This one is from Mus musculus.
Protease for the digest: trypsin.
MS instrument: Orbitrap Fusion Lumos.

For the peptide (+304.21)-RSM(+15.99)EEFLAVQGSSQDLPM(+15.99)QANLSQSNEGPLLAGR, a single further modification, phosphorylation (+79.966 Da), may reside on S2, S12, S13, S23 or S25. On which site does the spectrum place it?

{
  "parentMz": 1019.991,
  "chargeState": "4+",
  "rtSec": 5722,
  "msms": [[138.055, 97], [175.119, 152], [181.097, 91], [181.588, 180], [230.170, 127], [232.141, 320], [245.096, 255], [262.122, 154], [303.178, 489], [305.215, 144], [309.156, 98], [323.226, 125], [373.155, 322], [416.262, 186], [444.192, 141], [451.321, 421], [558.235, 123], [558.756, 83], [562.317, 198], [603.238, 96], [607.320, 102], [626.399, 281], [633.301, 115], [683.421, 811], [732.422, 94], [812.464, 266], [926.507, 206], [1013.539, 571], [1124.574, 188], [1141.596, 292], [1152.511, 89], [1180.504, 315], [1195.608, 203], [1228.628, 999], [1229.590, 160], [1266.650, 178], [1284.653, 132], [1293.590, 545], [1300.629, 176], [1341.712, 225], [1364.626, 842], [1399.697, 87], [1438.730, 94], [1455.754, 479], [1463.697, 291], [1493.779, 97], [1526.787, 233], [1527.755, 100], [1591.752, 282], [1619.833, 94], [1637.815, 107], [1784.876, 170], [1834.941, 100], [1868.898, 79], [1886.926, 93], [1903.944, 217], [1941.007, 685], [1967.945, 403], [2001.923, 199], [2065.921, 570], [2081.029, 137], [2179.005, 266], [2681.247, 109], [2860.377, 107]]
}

The modification is placed on S2, which gives (+304.21)-RS(+79.97)M(+15.99)EEFLAVQGSSQDLPM(+15.99)QANLSQSNEGPLLAGR. The assignment to S2 agrees with b_6 at 1180.504, b_7 at 1293.590 and b_8 at 1364.626, while the assignment to S12 does not. b_6 at 1180.504, b_7 at 1293.590 and b_8 at 1364.626: consistent with S2, not with S13. y_12 at 1228.628, b_8 at 1364.626 and b_15 at 2065.921 can be matched with the modification on S2, but not with it on S23.

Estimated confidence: secure, 99%
Interpreted peaks:
- y_1, 175.119
- y_2, 232.141
- int. PM(+15.99), 245.096
- y_3, 303.178
- whole tag, 305.215
- int. PM(+15.99)Q, 373.155
- y_4, 416.262
- int. PM(+15.99)QA, 444.192
- int. PM(+15.99)QAN, 558.235
- y_6, 626.399
- y_7, 683.421
- y_8, 812.464
- y_9, 926.507
- y_10, 1013.539
- y_11-17, 1124.574
- y_11, 1141.596
- a_6, 1152.511
- b_6, 1180.504
- b_7-98, 1195.608
- y_12, 1228.628
- b_7-64, 1229.590
- b_8-98, 1266.650
- b_7, 1293.590
- b_8-64, 1300.629
- y_13, 1341.712
- b_8, 1364.626
- b_9-64, 1399.697
- y_14-17, 1438.730
- y_14, 1455.754
- b_9, 1463.697
- b_10-98, 1493.779
- y_15, 1526.787
- b_10-64, 1527.755
- b_10, 1591.752
- b_12-98, 1637.815
- y_17-17, 1784.876
- y_18-64, 1834.941
- b_15-98, 1967.945
- b_15-64, 2001.923
- b_15, 2065.921
- b_16-98, 2081.029
- b_16, 2179.005